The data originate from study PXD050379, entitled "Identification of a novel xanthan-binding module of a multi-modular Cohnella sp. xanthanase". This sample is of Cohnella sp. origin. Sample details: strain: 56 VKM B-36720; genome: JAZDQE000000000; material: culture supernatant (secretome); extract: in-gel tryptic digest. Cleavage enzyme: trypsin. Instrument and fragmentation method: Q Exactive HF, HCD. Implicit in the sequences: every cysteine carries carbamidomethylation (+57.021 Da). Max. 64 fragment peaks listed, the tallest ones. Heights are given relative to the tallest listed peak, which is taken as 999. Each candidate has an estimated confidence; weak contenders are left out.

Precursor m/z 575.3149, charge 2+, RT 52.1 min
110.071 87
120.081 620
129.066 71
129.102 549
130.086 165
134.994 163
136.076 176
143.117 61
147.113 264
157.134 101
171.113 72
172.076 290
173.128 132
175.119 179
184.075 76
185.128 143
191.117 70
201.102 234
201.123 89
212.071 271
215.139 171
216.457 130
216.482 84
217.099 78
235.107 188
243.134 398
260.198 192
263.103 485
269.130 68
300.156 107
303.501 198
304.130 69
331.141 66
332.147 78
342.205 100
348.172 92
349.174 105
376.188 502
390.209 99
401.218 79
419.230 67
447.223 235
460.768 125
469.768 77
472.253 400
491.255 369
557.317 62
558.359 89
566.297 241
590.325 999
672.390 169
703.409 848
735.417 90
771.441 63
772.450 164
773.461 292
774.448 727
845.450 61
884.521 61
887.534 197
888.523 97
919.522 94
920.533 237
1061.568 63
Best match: FDLAIVTTNR (highly likely, 90%)
Modified residues: none; Chemical formula: C51H84N14O16; Error: -3.2 ppm; Intensity explained: 47%; Cleavages seen: 7 of 9; Neutral mass: 1148.615 Da
Interpreted peaks: 175.119: y1 | 390.209: y3 | 491.255: y4 | 590.325: y5 | 703.409: y6 | 774.448: y7 | 887.534: y8 | 263.103: b2 | 376.188: b3 | 447.223: b4 | 235.107: a2 | 419.230: a4 | 157.134: internal LA-CO | 173.128: internal VT-CO | 185.128: internal LA | 201.123: internal VT | 300.156: internal DLA | 120.081: Imm-F